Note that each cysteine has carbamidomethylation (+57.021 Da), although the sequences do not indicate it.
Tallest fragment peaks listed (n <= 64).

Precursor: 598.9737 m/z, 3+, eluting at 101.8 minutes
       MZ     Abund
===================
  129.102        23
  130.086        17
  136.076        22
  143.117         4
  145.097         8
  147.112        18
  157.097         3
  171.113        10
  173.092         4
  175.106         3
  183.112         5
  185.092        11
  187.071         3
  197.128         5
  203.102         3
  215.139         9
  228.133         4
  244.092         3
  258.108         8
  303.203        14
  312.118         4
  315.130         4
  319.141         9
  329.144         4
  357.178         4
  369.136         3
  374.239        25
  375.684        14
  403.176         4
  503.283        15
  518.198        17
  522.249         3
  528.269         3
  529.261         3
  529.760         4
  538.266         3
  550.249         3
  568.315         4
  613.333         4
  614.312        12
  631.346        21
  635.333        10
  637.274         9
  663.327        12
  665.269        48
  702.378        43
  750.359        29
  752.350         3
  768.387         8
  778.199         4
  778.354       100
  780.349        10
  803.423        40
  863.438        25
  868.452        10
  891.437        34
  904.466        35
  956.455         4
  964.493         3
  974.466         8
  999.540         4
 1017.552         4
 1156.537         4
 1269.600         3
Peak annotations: 147.112 -> y1 +K; 303.203 -> y3 +GV; 374.239 -> y4 +A; 503.283 -> y5 +E; 631.346 -> y6 +Q; 702.378 -> y7 +A; 803.423 -> y8 +T; 904.466 -> y9 +T; 1017.552 -> y10 +L; 403.176 -> b3 +DMR; 518.198 -> b4 +D; 665.269 -> b5 +F; 778.354 -> b6 +L; 891.437 -> b7 +L; 129.102 -> y1-H2O; 130.086 -> y1-NH3; 613.333 -> y6-H2O; 614.312 -> y6-NH3; 999.540 -> y10-H2O; 974.466 -> b8-H2O; 538.266 -> b9-H2O 2+; 637.274 -> a5; 750.359 -> a6; 863.438 -> a7; 145.097 -> TA-CO internal; 157.097 -> GV internal; 173.092 -> TA internal; 175.106 -> TT-CO internal; 185.092 -> TT-H2O internal; 197.128 -> LT-H2O internal; 203.102 -> TT internal; 215.139 -> LT internal; 228.133 -> AGV internal; 258.108 -> QE internal; 329.144 -> AQE internal; 357.178 -> EAGV internal
Sequences that fit:
- DMRDFLLTTAQEAGVK, probability 0.99
PTMs: none | Formula: C77H127N21O26S | Precursor error: +0.6 ppm | Share of listed intensity explained: 78% | Backbone bonds with an ion: 12 of 15 | Source protein: Glutamyl aminopeptidase (pepA, A0AAX1K2Q9) | Protein positions: 269-284 | Taxon: Streptococcus mutans | Order not fixed by the main ion series: D1-R3, G14-V15

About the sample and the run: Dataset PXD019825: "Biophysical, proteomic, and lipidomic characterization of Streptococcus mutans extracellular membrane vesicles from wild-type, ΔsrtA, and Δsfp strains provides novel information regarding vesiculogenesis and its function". The sample comes from Streptococcus mutans serotype C. Sample conditions: material: cytoplasmic membrane; medium: Terleckyj defined medium; genotype: srtA deletion. The sample was digested using trypsin. Note that the instrument was Q Exactive HF.